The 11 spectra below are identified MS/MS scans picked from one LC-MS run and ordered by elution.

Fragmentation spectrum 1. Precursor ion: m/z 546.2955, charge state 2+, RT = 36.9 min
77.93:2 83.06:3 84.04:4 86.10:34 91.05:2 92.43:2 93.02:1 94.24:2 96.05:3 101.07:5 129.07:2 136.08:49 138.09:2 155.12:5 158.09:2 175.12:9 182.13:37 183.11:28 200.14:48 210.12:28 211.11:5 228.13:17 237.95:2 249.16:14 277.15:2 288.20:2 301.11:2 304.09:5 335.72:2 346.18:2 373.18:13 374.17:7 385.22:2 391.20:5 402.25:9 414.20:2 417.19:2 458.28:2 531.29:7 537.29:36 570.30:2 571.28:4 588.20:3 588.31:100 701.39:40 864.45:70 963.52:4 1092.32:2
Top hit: QVYIGENLR (confidence 99%)
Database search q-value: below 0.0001
Marked peaks: 175.12 y1 | 288.20 y2 | 402.25 y3 | 531.29 y4 | 588.31 y5 | 701.39 y6 | 864.45 y7 | 963.52 y8 | 228.13 b2 | 391.20 b3 | 158.09 y1-NH3 | 385.22 y3-NH3 | 570.30 y5-H2O | 571.28 y5-NH3 | 210.12 b2-H2O | 211.11 b2-NH3 | 373.18 b3-H2O | 374.17 b3-NH3 | 101.07 a1 | 200.14 a2 | 537.29 parent-H2O^2 | 249.16 internal-YI-CO | 277.15 internal-YI | 301.11 internal-GEN | 84.04 E-H2O immonium | 86.10 L/I immonium | 136.08 Y immonium

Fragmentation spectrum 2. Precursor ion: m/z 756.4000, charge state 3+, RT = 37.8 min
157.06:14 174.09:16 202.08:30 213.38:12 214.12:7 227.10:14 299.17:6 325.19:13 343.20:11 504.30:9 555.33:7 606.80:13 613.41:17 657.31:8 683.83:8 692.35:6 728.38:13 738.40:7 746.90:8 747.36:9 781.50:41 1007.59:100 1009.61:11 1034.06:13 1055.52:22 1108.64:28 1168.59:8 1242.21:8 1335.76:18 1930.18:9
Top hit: NSSNTETVVNITPEPAPQIKK (confidence 90%)
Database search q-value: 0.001
Marked peaks: 613.41 y5 | 781.50 y7 | 1007.59 y9 | 504.30 y9^2 | 1108.64 y10 | 1335.76 y12 | 202.08 b2 | 174.09 a2 | 214.12 internal-VN | 227.10 internal-PE

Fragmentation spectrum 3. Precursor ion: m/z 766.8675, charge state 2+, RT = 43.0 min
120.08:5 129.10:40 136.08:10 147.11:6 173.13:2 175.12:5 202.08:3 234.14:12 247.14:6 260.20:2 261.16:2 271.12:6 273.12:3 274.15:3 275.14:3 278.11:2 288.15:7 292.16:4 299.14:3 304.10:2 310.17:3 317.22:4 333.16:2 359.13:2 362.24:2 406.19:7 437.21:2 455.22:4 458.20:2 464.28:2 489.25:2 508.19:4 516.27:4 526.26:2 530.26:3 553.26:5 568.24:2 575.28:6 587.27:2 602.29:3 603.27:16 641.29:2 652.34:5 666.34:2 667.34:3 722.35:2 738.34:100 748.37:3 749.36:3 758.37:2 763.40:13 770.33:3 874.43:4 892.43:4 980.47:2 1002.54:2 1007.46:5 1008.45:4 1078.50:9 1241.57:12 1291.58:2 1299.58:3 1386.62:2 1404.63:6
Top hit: KYYADEPLFGDSK (confidence 99%)
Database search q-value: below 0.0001
Marked peaks: 147.11 y1 | 234.14 y2 | 406.19 y4 | 553.26 y5 | 666.34 y6 | 763.40 y7 | 892.43 y8 | 1007.46 y9 | 1078.50 y10 | 1241.57 y11 | 1404.63 y12 | 292.16 b2 | 526.26 b4 | 641.29 b5 | 770.33 b6 | 980.47 b8 | 1299.58 b11 | 1386.62 b12 | 129.10 y1-H2O | 874.43 y8-H2O | 274.15 b2-H2O | 275.14 b2-NH3 | 437.21 b3-H2O | 530.26 internal-PLFGD | 120.08 F immonium | 136.08 Y immonium

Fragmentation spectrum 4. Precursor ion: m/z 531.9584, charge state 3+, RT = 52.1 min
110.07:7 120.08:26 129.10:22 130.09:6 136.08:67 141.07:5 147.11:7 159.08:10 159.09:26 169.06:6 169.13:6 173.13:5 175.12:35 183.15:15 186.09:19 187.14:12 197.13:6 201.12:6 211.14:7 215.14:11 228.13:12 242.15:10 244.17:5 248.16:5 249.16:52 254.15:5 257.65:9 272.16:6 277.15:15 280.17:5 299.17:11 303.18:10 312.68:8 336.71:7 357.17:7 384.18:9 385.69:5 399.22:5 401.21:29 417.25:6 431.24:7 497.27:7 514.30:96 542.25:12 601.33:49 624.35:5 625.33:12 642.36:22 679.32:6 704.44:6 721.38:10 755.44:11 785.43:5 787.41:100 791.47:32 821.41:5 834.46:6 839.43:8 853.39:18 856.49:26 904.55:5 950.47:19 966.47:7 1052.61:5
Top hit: ANLQDPVTLQPLER (confidence 99%)
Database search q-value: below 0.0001
Marked peaks: 175.12 y1 | 417.25 y3 | 514.30 y4 | 257.65 y4^2 | 642.36 y5 | 755.44 y6 | 856.49 y7 | 1052.61 y9 | 186.09 b2 | 299.17 b3 | 542.25 b5 | 839.43 b8 | 497.27 y4-NH3 | 624.35 y5-H2O | 625.33 y5-NH3 | 312.68 y5-H2O^2 | 169.06 b2-NH3 | 821.41 b8-H2O | 357.17 internal-LQD

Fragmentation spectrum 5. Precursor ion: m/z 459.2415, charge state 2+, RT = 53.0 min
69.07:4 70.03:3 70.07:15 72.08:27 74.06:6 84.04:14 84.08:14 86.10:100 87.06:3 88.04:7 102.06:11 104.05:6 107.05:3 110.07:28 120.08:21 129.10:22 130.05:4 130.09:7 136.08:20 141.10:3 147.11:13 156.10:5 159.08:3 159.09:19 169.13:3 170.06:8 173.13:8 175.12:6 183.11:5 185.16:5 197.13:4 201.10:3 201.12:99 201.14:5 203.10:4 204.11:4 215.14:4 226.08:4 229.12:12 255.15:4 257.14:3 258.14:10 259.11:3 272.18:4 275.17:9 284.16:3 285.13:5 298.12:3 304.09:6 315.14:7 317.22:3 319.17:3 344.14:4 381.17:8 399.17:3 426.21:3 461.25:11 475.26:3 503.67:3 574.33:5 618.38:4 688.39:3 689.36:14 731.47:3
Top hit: DIDIWQK (confidence 99%)
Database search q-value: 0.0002
Marked peaks: 147.11 y1 | 275.17 y2 | 461.25 y3 | 574.33 y4 | 689.36 y5 | 229.12 b2 | 344.14 b3 | 129.10 y1-H2O | 130.09 y1-NH3 | 258.14 y2-NH3 | 88.04 a1 | 201.12 a2 | 315.14 internal-WQ | 84.04 Q-NH3 immonium | 84.08 K-NH3 immonium | 86.10 L/I immonium | 159.09 W immonium

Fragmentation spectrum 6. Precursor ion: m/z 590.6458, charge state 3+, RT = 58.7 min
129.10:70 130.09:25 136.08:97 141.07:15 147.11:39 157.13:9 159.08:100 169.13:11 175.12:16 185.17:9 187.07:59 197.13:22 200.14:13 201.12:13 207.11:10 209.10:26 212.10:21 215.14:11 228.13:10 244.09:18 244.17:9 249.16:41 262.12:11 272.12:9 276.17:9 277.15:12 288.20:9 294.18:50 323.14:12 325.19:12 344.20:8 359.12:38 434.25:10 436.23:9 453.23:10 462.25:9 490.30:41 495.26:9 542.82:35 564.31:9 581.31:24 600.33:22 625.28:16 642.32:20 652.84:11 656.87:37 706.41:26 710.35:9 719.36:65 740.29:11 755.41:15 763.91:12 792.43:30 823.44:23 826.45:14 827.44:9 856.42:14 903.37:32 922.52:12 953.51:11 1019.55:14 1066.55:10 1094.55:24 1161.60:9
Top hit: DAGDVLDGRPNGIPVFK (confidence 99%)
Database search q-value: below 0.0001
Marked peaks: 147.11 y1 | 294.18 y2 | 197.13 y3^2 | 490.30 y4 | 542.82 y10^2 | 600.33 y11^2 | 656.87 y12^2 | 706.41 y13^2 | 763.91 y14^2 | 792.43 y15^2 | 187.07 b2 | 244.09 b3 | 359.12 b4 | 129.10 y1-H2O | 130.09 y1-NH3 | 276.17 y2-H2O | 277.15 y2-NH3 | 755.41 y14-NH3^2 | 159.08 a2 | 212.10 internal-PN | 272.12 internal-GDV | 344.20 internal-PVF

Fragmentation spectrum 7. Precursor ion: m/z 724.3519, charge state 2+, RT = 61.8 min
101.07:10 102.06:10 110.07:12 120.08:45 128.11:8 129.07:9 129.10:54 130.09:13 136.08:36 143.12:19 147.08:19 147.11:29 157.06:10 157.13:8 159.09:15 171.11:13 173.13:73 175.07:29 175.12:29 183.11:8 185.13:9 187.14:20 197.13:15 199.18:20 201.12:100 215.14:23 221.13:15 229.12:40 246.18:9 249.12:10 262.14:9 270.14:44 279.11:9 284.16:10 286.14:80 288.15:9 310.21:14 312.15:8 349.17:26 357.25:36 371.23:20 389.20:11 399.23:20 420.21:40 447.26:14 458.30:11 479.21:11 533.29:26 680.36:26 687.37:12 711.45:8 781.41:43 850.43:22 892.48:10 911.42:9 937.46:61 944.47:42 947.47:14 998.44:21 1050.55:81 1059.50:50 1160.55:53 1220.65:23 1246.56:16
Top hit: SSLTDYTFLASDK (confidence 99%)
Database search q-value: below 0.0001
Marked peaks: 147.11 y1 | 262.14 y2 | 349.17 y3 | 420.21 y4 | 533.29 y5 | 680.36 y6 | 781.41 y7 | 944.47 y8 | 1059.50 y9 | 1160.55 y10 | 175.07 b2 | 288.15 b3 | 389.20 b4 | 129.10 y1-H2O | 130.09 y1-NH3 | 157.06 b2-H2O | 270.14 b3-H2O | 147.08 a2 | 120.08 F immonium | 136.08 Y immonium
Apparently also in the isolation window: DIGIISYNDTPLK, 2+, precursor 724.89. Ions: 229.12 b2 | 286.14 b3 | 357.25 y3 | 399.23 b4 | 458.30 y4 | 687.37 y6 | 850.43 y7 | 937.46 y8 | 1050.55 y9 | 1220.65 y11

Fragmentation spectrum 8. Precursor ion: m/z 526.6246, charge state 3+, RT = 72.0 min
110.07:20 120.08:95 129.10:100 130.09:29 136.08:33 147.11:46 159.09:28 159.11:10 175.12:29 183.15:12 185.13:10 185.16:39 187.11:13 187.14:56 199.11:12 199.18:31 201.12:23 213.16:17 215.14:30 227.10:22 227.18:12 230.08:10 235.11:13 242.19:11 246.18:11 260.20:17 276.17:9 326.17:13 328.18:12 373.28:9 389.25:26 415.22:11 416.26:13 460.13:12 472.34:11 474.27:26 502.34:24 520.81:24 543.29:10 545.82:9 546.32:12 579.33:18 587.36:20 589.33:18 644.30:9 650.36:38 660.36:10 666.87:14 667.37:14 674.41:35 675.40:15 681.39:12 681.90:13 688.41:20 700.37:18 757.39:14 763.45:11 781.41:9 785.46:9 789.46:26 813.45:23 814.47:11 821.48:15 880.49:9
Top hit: LKWDVDFSDVLIK (confidence 99%)
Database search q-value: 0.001
Marked peaks: 147.11 y1 | 260.20 y2 | 373.28 y3 | 187.14 y3^2 | 674.41 y6 | 821.48 y7 | 242.19 b2 | 543.29 b4 | 757.39 b6 | 129.10 y1-H2O | 130.09 y1-NH3 | 328.18 internal-DVL | 415.22 internal-SDVL | 120.08 F immonium | 159.09 W immonium

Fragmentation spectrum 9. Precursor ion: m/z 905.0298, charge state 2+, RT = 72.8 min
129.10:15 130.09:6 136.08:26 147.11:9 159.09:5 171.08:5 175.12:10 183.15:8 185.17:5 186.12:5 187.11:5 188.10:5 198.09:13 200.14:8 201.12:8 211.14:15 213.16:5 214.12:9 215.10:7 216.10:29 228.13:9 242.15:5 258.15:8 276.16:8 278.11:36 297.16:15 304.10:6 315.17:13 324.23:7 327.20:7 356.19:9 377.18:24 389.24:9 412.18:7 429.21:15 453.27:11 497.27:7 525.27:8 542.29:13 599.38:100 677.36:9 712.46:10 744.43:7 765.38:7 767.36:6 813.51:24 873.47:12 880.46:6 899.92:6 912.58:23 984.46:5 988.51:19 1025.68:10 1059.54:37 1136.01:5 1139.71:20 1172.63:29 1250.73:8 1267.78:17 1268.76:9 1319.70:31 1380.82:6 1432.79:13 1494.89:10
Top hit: NTVNIQNLVTIPLIEK (confidence 99%)
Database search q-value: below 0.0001
Marked peaks: 147.11 y1 | 276.16 y2 | 389.24 y3 | 599.38 y5 | 712.46 y6 | 813.51 y7 | 912.58 y8 | 1025.68 y9 | 1139.71 y10 | 1267.78 y11 | 1494.89 y13 | 216.10 b2 | 315.17 b3 | 429.21 b4 | 542.29 b5 | 129.10 y1-H2O | 130.09 y1-NH3 | 258.15 y2-H2O | 1250.73 y11-NH3 | 198.09 b2-H2O | 297.16 b3-H2O | 412.18 b4-NH3 | 525.27 b5-NH3 | 767.36 b7-NH3 | 880.46 b8-NH3 | 188.10 a2 | 183.15 internal-IP-CO | 185.17 internal-LV-CO | 186.12 internal-VN-CO | 200.14 internal-NI-CO | 201.12 internal-TV | 211.14 internal-IP | 213.16 internal-LV | 214.12 internal-VN | 228.13 internal-NI | 242.15 internal-IQ | 324.23 internal-IPL | 327.20 internal-VNI | 356.19 internal-NIQ | 453.27 internal-PLIE

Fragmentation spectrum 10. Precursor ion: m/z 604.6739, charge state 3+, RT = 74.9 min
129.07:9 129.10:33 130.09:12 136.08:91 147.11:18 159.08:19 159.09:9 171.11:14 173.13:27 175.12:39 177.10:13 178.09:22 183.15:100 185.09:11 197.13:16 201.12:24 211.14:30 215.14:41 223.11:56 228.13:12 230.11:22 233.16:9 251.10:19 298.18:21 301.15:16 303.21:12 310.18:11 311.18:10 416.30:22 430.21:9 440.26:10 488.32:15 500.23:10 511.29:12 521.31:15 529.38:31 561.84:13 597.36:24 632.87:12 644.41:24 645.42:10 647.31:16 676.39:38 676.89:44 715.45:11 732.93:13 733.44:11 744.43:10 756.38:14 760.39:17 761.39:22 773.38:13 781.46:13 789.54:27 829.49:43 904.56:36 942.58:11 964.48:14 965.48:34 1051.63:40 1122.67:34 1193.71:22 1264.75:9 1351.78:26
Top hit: YSPISAAAFDLFILKR (confidence 99%)
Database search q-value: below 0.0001
Marked peaks: 175.12 y1 | 303.21 y2 | 416.30 y3 | 529.38 y4 | 789.54 y6 | 904.56 y7 | 1051.63 y8 | 1122.67 y9 | 561.84 y9^2 | 1193.71 y10 | 597.36 y10^2 | 1264.75 y11 | 632.87 y11^2 | 1351.78 y12 | 676.39 y12^2 | 732.93 y13^2 | 781.46 y14^2 | 521.31 y14^3 | 251.10 b2 | 223.11 a2 | 159.08 internal-SA | 173.13 internal-IS-CO | 183.15 internal-PI-CO | 185.09 internal-SP | 201.12 internal-IS | 211.14 internal-PI | 230.11 internal-SAA | 298.18 internal-SPI | 301.15 internal-SAAA | 511.29 internal-PISAAA | 136.08 Y immonium | 676.89 y12^2 iso1

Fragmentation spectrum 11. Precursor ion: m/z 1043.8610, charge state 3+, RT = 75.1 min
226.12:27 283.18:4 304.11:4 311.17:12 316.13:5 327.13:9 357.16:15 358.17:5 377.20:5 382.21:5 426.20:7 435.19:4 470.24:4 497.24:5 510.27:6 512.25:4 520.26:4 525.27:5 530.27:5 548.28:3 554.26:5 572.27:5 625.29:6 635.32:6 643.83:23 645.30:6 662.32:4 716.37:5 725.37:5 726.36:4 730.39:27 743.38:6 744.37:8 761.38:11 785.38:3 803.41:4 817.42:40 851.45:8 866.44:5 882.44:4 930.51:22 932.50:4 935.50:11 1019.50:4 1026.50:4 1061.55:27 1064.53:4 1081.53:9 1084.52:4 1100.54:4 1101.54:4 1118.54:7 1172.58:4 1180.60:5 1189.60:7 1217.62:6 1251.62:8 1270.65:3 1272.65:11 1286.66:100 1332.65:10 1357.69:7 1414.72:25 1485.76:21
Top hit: TTMTLNVNSGVVDPNVAGAPQM(+15.99)LSPLEMAR (confidence 90%)
Marked peaks: 377.20 y3 | 716.37 y6 | 803.41 y7 | 744.37 y14^2 | 435.19 b4 | 548.28 b5 | 662.32 b6 | 761.38 b7 | 1019.50 b10 | 1118.54 b11 | 1217.62 b12 | 1332.65 b13 | 1270.65 y11-H2O | 785.38 y15-NH3^2 | 316.13 b3-H2O | 530.27 b5-H2O | 645.30 b6-NH3 | 743.38 b7-H2O | 1100.54 b11-H2O | 1101.54 b11-NH3

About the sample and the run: Species of origin: Maribacter sp. MAR_2009_72. Protease used: trypsin. Fragmentation: HCD; instrument: Q Exactive HF.